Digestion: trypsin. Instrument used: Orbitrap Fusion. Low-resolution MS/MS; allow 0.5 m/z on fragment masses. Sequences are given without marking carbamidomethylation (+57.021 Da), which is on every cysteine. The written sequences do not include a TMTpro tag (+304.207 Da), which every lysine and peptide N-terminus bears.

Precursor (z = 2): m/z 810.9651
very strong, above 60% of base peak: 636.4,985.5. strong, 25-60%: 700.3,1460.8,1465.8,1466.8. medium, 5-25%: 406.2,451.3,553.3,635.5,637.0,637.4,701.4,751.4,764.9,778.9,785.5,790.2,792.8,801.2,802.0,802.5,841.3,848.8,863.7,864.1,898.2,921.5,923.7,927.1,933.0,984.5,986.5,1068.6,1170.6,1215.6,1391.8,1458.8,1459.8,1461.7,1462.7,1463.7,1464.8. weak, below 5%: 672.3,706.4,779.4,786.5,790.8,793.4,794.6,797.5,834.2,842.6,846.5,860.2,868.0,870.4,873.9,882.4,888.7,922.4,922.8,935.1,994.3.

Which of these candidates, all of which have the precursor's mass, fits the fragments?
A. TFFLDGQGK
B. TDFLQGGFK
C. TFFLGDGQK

C (TFFLGDGQK). Match counts for b and y ions: 10 for A, 4 for B and 12 for C.

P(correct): 0.99
Peak annotations: 406.2: b1; 451.3: y1; 553.3: b2; 636.4: y3; 672.3: a3; 700.3: b3; 701.4: b3 M+1; 751.4: y4; 785.5: a4; 802.0: precursor-H2O++; 870.4: b5; 921.5: y6; 922.4: y6 M+1; 985.5: b6; 986.5: b6 M+1; 1068.6: y7; 1170.6: b8; 1215.6: y8